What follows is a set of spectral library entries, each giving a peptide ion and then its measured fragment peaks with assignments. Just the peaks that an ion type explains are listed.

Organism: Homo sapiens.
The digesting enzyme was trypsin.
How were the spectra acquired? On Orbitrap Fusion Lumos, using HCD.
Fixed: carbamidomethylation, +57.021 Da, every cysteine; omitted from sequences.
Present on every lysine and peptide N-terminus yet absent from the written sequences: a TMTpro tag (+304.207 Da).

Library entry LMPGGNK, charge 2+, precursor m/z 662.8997
776.458=1000 "y5"
418.298=644 "b1"
549.339=528 "b2"
907.499=332 "y6"
305.214=183 "whole tag"
390.303=171 "a1"
451.320=137 "y1"
679.405=89 "y4"
622.384=76 "y3"
521.344=70 "a2"
874.478=59 "b6"
565.363=52 "y2"
388.733=39 "y5++"
Reliability: 99%

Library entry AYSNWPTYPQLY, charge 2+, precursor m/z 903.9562
226.118=1000 "PQ internal"
740.390=663 "b4"
926.469=627 "b5"
339.203=370 "PQL internal"
898.473=298 "a5"
520.276=283 "y4"
159.092=235 "imm. W"
198.124=189 "PQ-CO internal"
376.252=189 "b1"
136.076=177 "imm. Y"
539.315=175 "b2"
626.347=136 "b3"
1125.571=115 "b7 isotope"
1124.567=115 "b7"
181.097=104 "PT-H2O internal"
1106.556=104 "b7-H2O"
503.249=74 "y4-NH3"
712.394=67 "a4"
182.081=65 "y1"
722.379=64 "b4-H2O"
405.213=56 "y3-H2O"
305.214=51 "whole tag"
389.182=48 "YPQ internal"
295.165=45 "y2"
344.160=41 "PTY-H2O internal"
683.340=39 "y5"
348.257=34 "a1"
199.108=32 "PT internal"
171.113=30 "PT-CO internal"
502.266=30 "y4-H2O"
1269.620=28 "b8-H2O"
242.150=26 "QL internal"
362.171=26 "PTY internal"
214.155=24 "QL-CO internal"
881.444=23 "y7"
Reliability: 99%

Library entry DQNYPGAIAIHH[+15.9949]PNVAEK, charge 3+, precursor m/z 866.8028
825.406=1000 "b4"
961.563=943 "y6"
1234.639=516 "b9"
651.399=487 "y3"
1050.516=471 "b7"
291.120=358 "HH[+15.9949] internal"
662.343=353 "b3"
1097.590=353 "y7-NH3"
451.320=334 "y1"
1347.722=324 "b10"
1163.600=323 "b8"
819.421=287 "b12++"
110.071=284 "imm. H"
580.362=261 "y2"
797.414=240 "a4"
420.241=212 "b1"
1251.675=208 "y8"
626.341=206 "y8++"
475.241=163 "AIHH[+15.9949] internal"
404.204=160 "IHH[+15.9949] internal"
226.118=147 "PGA internal"
1114.616=136 "y7"
979.479=120 "b6"
750.468=107 "y4"
410.239=105 "PGAIA internal"
887.500=103 "y14++"
548.300=86 "b2"
136.076=82 "imm. Y"
864.510=73 "y5"
742.894=71 "b11++"
718.402=69 "y10++"
682.883=61 "y9++"
339.202=60 "PGAI internal"
305.214=59 "whole tag"
155.081=57 "PG internal"
617.827=56 "y8-NH3++"
617.335=55 "y8-H2O++"
1435.794=53 "y10"
1022.520=53 "a7"
251.150=53 "IH internal"
860.797=51 "prec-H2O+++"
212.103=50 "PN internal"
1364.760=46 "y9"
Reliability: 90%

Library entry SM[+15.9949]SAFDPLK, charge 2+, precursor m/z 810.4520
778.453=1000 "prec-CH4SO++"
661.457=962 "y3"
895.448=609 "b6-CH4SO"
959.446=358 "b6"
451.320=270 "y1"
776.483=98 "y4"
392.246=96 "b1"
305.214=73 "whole tag"
780.421=72 "b5-CH4SO"
633.353=71 "b4-CH4SO"
994.589=66 "y6"
923.552=65 "y5"
1105.586=55 "b8-CH4SO"
697.351=52 "b4"
364.251=45 "a1"
844.419=42 "b5"
626.314=40 "b3"
1164.658=39 "y8-CH4SO"
1081.620=39 "y7"
564.404=35 "y2"
562.315=31 "b3-CH4SO"
1169.584=29 "b8"
475.284=29 "b2-CH4SO"
539.282=24 "b2"
801.447=23 "prec-H2O++"
Reliability: 99%

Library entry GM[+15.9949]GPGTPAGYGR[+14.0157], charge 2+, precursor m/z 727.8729
695.873=1000 "prec-CH4SO++"
634.331=103 "y6"
946.473=68 "y10"
757.417=49 "b6-CH4SO"
720.362=43 "b5"
889.452=38 "y9"
172.108=33 "y1-NH3"
821.415=32 "b6"
718.352=31 "y7-NH3"
189.134=29 "y1"
362.236=28 "b1"
1029.510=23 "y11-CH4SO"
502.295=19 "b3-CH4SO"
445.274=16 "b2-CH4SO"
566.293=13 "b3"
509.272=13 "b2"
305.214=13 "whole tag"
982.527=13 "b9-CH4SO"
1202.606=11 "b11-CH4SO"
718.867=11 "prec-H2O++"
466.241=11 "y4"
Reliability: 90%